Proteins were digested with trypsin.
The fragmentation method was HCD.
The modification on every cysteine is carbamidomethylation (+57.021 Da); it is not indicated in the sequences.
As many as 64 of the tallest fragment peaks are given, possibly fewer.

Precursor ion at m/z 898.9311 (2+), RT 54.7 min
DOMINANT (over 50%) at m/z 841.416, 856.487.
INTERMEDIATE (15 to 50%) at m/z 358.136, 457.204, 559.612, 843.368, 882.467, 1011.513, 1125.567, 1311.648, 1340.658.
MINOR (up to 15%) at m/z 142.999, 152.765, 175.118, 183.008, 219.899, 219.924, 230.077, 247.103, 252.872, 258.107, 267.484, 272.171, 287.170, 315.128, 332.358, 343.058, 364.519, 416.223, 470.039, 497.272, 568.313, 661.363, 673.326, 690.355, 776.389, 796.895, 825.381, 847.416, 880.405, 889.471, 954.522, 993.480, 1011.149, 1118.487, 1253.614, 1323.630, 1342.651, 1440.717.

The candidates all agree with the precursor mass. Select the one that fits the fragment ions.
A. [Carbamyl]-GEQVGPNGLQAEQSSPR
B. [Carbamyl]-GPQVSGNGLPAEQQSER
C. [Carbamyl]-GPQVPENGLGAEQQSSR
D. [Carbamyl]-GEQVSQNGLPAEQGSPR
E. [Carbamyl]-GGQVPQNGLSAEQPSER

D

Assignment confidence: very strong
Explained peaks: 175.12 y1, 230.08 b2, 258.11 internal EQ, 272.17 y2, 315.13 internal EQG, 358.14 b3, 416.22 y4, 457.20 b4, 673.33 y6, 841.42 y8, 843.37 b8, 1011.51 y10, 1125.57 y11, 1253.61 y12, 1323.63 y13-NH3, 1340.66 y13